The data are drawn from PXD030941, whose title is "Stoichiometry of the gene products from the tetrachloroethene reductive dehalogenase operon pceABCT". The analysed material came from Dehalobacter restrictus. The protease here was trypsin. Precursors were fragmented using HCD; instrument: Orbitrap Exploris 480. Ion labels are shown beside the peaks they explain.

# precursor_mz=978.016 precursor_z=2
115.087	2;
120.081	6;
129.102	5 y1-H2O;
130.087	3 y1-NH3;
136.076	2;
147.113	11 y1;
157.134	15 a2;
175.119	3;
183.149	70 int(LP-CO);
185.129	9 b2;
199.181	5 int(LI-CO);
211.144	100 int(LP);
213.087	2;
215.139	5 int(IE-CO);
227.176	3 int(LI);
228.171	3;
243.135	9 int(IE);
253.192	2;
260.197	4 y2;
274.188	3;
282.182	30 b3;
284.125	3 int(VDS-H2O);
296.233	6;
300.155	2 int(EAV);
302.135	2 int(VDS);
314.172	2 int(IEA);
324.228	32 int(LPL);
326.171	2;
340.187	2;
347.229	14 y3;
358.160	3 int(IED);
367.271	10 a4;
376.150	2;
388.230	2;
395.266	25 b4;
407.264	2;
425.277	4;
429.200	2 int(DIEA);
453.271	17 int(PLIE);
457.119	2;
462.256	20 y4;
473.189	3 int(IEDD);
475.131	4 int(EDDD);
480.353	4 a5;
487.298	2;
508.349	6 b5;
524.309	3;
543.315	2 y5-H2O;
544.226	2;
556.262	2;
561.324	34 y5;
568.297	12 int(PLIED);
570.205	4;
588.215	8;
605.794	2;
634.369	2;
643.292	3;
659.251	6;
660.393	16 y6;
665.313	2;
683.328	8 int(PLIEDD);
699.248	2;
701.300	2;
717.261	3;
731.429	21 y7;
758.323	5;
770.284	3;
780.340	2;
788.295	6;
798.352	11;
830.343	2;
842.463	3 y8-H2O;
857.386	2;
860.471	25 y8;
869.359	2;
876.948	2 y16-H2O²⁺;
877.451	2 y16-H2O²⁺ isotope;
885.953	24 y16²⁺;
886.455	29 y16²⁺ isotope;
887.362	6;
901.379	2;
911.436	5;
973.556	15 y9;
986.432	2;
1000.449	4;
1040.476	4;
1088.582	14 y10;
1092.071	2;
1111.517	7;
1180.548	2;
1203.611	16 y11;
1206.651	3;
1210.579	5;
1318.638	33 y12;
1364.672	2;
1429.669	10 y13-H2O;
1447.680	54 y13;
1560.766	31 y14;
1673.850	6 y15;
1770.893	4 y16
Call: ALPLIEDDDIEAVVDSLK - 0.99
Molecular formula: C86H143N19O32
Theoretical neutral mass: 1954.0147 Da
Cleavages seen: 16 of 17
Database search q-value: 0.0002
From protein: Aminotransferase class I/II-fold pyridoxal phosphate-dependent enzyme (GQ588_13320, A0A857DLR6)
Precursor neutral mass: 1954.017 Da
Peptide ends: one end was not made by the enzyme